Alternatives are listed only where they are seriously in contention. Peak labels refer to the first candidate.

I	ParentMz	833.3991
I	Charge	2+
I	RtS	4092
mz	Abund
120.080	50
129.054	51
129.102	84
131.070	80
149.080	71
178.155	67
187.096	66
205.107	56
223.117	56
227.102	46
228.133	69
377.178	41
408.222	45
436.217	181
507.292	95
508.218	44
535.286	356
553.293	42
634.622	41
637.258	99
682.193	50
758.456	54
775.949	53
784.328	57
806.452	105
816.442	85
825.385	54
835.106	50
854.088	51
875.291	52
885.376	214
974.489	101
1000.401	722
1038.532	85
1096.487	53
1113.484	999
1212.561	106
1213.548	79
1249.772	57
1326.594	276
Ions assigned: 377.178 [y3]; 508.218 [y4]; 637.258 [y5]; 784.328 [y6]; 885.376 [y7]; 1000.401 [y8]; 1113.484 [y9]; 1212.561 [y10]; 1326.594 [y11]; 227.102 [b2]; 553.293 [b5]; 436.217 [b4-H2O]; 535.286 [b5-H2O]; 228.133 [internal IN]; 120.080 [imm F]
Top candidate: EPINVIDTFEMRDS
How sure: highly likely
Not ruled out: nothing close
Elemental formula: C71H112N18O26S
Calculated monoisotopic mass: 1664.7716 Da
Explained intensity: 67%
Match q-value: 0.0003
From protein: Apolipoprotein B (APOB, E1BNR0)
Stretches of unproven order: E1-P2, R12-S14

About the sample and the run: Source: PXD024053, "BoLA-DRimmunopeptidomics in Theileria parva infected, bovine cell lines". The analysed material came from Bos taurus. Cell lysis, BoLA-I depletion then BoLA-DR immunoaffinity capture (ILA-21), acid elution, RP-HPLC fractionation with odd/even pooling; nanoLC-MS/MS on PepMap C18, HCD top20 on Orbitrap Fusion Lumos or Q Exactive HF-X. Which protease was used? None; the peptides were measured undigested.